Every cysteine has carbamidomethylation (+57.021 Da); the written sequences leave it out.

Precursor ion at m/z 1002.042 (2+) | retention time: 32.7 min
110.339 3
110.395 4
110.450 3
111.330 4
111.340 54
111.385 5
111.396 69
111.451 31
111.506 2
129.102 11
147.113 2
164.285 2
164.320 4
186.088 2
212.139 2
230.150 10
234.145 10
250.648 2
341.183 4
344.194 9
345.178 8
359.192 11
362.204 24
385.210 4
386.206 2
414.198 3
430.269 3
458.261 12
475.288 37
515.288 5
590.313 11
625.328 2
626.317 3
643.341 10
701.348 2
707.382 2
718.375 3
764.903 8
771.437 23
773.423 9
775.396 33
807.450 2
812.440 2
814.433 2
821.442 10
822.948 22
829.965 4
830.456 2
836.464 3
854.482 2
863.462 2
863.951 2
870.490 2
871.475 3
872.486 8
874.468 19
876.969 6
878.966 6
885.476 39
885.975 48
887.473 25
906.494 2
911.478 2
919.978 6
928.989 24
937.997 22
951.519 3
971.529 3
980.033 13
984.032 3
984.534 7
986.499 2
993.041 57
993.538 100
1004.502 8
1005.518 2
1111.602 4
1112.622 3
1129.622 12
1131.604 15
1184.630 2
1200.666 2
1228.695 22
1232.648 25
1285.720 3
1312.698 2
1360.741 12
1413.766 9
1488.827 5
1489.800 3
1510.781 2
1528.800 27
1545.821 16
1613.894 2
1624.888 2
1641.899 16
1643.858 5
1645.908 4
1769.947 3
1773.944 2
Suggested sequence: TKEVGQKTKEVGQDIQSK [99%]
Backbone bonds with an ion: 16 of 17 | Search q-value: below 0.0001
Assignments:
147.113 → y1 +K
234.145 → y2 +S
362.204 → y3 +Q
475.288 → y4 +I
590.313 → y5 +D
718.375 → y6 +Q
775.396 → y7 +G
874.468 → y8 +V
1131.604 → y10 +KE
1232.648 → y11 +T
1360.741 → y12 +K
1545.821 → y14 +GQ
773.423 → y14++
822.948 → y15++ +V
1773.944 → y16 +E
887.473 → y16++
951.519 → y17++ +K
230.150 → b2 +TK
359.192 → b3 +E
458.261 → b4 +V
515.288 → b5 +G
643.341 → b6 +Q
771.437 → b7 +K
872.486 → b8 +T
1129.622 → b10 +KE
1228.695 → b11 +V
1285.720 → b12 +G
1413.766 → b13 +Q
707.382 → b13++
1528.800 → b14 +D
764.903 → b14++
1641.899 → b15 +I
821.442 → b15++
1769.947 → b16 +Q
885.476 → b16++
928.989 → b17++ +S
129.102 → y1-H2O
344.194 → y3-H2O
345.178 → y3-NH3
701.348 → y6-NH3
814.433 → y15-NH3++
878.966 → y16-NH3++
212.139 → b2-H2O
341.183 → b3-H2O
625.328 → b6-H2O
626.317 → b6-NH3
854.482 → b8-H2O
1111.602 → b10-H2O
1510.781 → b14-H2O
812.440 → b15-H2O++
876.969 → b16-NH3++
919.978 → b17-H2O++
430.269 → a4
1613.894 → a15
993.041 → p-H2O++
993.538 → p-NH3++
186.088 → int(GQ)
414.198 → int(EVGQ)
885.975 → b16++ M+1

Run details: Sample conditions: material: tempeh; extract: SDS lysate, S-Trap tryptic peptides. The digestion used trypsin. For these measurements the instrument was Orbitrap Exploris 480 and fragmentation was done by HCD.